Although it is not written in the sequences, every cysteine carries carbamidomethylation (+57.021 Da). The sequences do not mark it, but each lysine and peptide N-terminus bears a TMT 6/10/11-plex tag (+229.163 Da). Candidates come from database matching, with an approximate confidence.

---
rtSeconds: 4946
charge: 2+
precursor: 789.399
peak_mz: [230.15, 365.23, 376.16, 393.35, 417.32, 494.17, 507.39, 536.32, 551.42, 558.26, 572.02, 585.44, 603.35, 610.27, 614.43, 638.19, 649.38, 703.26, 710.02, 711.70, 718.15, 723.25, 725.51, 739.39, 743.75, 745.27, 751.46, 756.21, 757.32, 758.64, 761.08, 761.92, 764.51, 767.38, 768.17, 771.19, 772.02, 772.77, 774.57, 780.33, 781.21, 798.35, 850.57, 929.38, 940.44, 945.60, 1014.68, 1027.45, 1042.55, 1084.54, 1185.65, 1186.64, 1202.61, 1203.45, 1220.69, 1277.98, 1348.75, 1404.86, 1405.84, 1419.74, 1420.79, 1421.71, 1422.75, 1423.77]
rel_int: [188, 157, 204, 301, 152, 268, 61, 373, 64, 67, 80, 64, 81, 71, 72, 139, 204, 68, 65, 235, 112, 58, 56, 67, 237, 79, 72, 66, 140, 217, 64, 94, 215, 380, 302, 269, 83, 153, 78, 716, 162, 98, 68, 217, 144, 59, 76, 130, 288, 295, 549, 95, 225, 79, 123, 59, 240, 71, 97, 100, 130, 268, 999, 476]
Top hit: YTGSCMLCK
Assignment confidence: near certain, 99%
PTMs: only the fixed ones
Molecular formula: C61[13C]8H114N14[15N]2O19S3
Theoretical neutral mass: 1576.7817 Da
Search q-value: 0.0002
Organism: Paratrimastix pyriformis
Measured neutral mass: 1576.783 Da
Order not fixed by the main ion series: none
Peak identities: a1 = 365.23; y1 = 376.16; b1 = 393.35; b2 = 494.17; y2 = 536.32; b3 = 551.42; a4 = 610.27; b4 = 638.19; y3 = 649.38; b5 = 798.35; b6 = 929.38; y5 = 940.44; y6 = 1027.45; b7 = 1042.55; y7 = 1084.54; y8 = 1185.65; y8 M+1 = 1186.64; b8 = 1202.61; b8 M+1 = 1203.45

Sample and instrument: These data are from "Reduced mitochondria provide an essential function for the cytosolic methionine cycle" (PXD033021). Biological source: Paratrimastix pyriformis. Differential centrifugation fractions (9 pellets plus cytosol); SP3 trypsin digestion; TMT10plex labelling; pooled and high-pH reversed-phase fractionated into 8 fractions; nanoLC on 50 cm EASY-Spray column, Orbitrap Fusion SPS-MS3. Recorded for this sample: material: cells; tmt channels: differential centrifugation subcellular fractions (LOPIT). Digestion protease: trypsin. MS2 spectra: CID, acquired on Orbitrap Fusion. Fragment tolerance: 0.5 m/z.